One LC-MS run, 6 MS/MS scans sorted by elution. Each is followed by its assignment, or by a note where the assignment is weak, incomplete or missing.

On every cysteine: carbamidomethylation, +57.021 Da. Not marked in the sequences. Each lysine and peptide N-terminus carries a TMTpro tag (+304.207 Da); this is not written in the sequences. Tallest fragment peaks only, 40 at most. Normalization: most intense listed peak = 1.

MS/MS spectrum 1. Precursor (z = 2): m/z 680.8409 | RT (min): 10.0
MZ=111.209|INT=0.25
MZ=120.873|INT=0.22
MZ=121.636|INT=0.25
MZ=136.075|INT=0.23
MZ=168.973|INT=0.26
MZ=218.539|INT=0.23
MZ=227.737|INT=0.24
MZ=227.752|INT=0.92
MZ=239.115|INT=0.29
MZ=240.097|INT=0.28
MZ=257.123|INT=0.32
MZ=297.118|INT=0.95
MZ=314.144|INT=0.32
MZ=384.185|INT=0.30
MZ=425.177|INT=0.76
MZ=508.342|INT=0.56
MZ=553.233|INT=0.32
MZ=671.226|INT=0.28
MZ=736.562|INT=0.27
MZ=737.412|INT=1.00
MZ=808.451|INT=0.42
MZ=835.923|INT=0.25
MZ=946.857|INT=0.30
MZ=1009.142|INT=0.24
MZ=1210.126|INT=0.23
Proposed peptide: no reliable match

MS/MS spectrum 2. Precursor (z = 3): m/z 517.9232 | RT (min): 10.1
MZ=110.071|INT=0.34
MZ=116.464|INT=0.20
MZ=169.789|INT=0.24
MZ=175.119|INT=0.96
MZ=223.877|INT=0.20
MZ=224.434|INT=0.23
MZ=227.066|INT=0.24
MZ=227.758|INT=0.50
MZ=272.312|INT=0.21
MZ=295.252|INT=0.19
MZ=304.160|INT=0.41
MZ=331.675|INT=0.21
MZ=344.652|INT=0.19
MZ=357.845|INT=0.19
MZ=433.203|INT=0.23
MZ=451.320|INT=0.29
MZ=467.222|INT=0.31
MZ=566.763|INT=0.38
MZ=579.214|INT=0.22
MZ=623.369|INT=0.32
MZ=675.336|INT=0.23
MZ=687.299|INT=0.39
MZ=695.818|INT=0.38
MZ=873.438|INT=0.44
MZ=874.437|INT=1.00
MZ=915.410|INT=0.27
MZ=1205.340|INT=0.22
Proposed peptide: unknown

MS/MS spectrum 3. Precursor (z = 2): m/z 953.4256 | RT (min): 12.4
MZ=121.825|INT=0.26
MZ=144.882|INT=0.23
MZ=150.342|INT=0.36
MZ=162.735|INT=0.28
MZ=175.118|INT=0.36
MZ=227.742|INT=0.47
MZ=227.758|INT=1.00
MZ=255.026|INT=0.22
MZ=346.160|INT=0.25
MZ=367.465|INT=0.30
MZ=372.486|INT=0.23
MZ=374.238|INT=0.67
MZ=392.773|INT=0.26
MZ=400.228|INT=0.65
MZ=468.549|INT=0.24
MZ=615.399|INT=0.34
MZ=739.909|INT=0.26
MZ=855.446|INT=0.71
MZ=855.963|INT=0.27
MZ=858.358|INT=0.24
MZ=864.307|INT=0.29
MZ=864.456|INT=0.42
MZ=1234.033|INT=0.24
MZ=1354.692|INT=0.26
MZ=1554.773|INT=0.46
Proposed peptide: unassigned

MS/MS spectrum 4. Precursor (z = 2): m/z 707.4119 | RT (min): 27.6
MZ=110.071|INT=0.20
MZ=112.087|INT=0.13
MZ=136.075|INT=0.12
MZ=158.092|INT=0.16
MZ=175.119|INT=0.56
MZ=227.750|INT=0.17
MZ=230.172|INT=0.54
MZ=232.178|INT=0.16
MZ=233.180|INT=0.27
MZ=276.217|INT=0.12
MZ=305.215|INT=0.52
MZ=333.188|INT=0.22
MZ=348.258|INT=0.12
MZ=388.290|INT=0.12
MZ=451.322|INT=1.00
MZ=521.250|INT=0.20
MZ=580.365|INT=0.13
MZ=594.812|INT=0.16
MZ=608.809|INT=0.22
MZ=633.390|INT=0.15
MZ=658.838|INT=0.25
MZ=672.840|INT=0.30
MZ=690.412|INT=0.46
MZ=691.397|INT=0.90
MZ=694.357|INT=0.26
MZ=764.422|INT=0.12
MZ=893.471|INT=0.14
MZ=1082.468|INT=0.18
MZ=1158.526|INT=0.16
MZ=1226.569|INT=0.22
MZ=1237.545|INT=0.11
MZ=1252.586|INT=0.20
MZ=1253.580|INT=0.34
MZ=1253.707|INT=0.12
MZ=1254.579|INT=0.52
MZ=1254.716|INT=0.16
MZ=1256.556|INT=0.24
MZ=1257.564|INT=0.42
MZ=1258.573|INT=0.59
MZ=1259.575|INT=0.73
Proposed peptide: no confident match

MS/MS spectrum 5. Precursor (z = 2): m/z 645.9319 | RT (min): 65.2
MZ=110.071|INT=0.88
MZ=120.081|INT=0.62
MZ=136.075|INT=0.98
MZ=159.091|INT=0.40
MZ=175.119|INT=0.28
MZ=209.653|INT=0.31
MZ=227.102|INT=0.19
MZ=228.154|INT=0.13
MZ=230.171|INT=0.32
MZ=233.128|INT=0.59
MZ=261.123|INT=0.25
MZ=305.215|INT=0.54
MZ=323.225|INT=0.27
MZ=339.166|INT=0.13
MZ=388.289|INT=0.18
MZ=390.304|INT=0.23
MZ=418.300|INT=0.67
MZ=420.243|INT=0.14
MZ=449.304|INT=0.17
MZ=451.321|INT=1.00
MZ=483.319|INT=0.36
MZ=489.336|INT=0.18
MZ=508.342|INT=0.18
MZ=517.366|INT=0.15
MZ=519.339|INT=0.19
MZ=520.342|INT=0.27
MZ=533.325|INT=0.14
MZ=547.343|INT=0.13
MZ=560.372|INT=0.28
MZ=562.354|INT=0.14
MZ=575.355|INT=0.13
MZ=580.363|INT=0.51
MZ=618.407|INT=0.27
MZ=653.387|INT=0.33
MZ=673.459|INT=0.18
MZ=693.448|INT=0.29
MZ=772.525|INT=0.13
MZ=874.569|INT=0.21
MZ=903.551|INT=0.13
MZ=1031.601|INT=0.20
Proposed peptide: no reliable match

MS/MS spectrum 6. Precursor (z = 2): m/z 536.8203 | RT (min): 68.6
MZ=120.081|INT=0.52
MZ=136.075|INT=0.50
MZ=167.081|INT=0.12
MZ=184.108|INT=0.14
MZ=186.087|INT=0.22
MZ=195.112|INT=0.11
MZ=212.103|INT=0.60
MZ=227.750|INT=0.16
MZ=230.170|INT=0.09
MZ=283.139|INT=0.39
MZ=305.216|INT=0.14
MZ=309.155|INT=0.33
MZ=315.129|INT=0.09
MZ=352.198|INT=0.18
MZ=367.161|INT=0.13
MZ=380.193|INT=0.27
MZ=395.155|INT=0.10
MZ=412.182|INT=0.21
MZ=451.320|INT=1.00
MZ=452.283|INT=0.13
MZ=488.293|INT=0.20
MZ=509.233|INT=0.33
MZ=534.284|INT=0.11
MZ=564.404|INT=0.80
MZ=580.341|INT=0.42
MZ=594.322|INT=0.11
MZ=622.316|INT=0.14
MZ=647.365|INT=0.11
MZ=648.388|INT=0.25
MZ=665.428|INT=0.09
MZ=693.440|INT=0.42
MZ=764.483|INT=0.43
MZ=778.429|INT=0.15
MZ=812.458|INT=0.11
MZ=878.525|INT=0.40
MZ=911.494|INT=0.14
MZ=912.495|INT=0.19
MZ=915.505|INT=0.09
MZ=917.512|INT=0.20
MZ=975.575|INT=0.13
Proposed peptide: no confident match

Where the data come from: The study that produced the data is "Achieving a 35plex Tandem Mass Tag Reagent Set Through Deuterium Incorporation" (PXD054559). The sample originates from Homo sapiens. Digestion: trypsin. Spectra were acquired by HCD fragmentation.